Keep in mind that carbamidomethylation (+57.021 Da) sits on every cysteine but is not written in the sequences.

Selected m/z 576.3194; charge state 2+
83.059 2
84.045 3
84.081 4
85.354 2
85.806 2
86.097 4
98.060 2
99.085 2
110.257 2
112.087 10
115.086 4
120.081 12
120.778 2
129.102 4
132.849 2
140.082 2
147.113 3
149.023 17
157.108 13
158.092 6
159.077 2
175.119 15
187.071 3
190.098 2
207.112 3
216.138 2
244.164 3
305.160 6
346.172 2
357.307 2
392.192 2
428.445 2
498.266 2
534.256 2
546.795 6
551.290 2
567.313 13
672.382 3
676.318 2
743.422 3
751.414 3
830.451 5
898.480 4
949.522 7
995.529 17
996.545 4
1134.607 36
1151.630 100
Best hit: RPFTVAASFR, probability 99%
Modifications: none; Mass error: -0.4 ppm; Cleavages seen: 8 of 9; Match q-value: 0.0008; Protein's organism: Rattus norvegicus; Precursor neutral mass: 1150.624 Da; Termini: one end was not made by the enzyme; Stretches of unproven order: T4-V5
What each peak is:
1151.630 precursor
995.529 y9
175.119 y1
157.108 y1-H2O
567.313 precursor-H2O²⁺
120.081 Imm-F
112.087 Imm-R-NH3
158.092 y1-NH3
305.160 y2-NH3
830.451 b8
898.480 y8
743.422 b7
672.382 b6
751.414 y7
551.290 y5
392.192 y3-NH3
498.266 y9²⁺

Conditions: Sample organism: Rattus norvegicus. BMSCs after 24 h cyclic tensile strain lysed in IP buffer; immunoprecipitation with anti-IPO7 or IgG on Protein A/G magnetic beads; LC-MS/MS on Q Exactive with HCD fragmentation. Sample details: material: bone marrow mesenchymal stem cells (lysate); pull-down: anti-IPO7 antibody; extract: immunoprecipitate. Digestion was done with trypsin. Mass spectrometer: Q Exactive. The software merged each recognised isotope cluster into one peak at charge 1.